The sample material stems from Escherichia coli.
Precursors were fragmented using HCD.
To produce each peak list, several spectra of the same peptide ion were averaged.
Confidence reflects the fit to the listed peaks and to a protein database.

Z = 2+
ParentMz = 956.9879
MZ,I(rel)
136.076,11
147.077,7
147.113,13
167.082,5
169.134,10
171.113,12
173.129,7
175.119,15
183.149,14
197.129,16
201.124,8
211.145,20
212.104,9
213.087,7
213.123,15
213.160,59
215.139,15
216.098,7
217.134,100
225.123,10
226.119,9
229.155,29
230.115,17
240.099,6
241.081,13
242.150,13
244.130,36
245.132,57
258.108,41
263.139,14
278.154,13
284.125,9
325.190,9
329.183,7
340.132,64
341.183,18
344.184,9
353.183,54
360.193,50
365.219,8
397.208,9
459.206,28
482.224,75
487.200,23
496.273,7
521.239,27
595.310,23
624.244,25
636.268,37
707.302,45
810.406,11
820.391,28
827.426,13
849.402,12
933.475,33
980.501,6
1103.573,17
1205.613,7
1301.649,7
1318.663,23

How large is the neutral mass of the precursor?
1911.961 Da = 2 × (m/z − 1.00728).

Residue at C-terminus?
That is lysine (K).

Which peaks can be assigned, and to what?
y1+ 147.113 | a2+ 197.129 | b2+ 225.123 | y2+ 278.154 | a3+ 325.190 | internal-INT 329.183 | b3+ 353.183 | b4+ 482.224 | y5+ 521.239 | b5+ 595.310 | y6+ 636.268 | y7+ 707.302 | b7+ 810.406 | y8+ 820.391 | b8-H2O+ 849.402 | y9+ 933.475 | b9+ 980.501 | y11+ 1103.573 | y13-NH3+ 1301.649 | y13+ 1318.663

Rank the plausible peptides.
Q(-17.03)IQEINTGILIAN(+0.98)GADMK
Confidence in the match: confident, 99%
Lower-ranked matches: none found

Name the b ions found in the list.
b2, b3, b4, b5, b7 and b9.

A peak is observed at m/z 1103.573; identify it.
The peak at m/z 1103.573 is assigned to y11+, which represents the last 11 residues (GILIANGADMK), charge 1+.

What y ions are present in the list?
y1, y2, y5, y6, y7, y8, y9, y11 and y13.

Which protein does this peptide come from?
Bifunctional protein GlmU (glmU, P0ACC7), residues 164 to 181.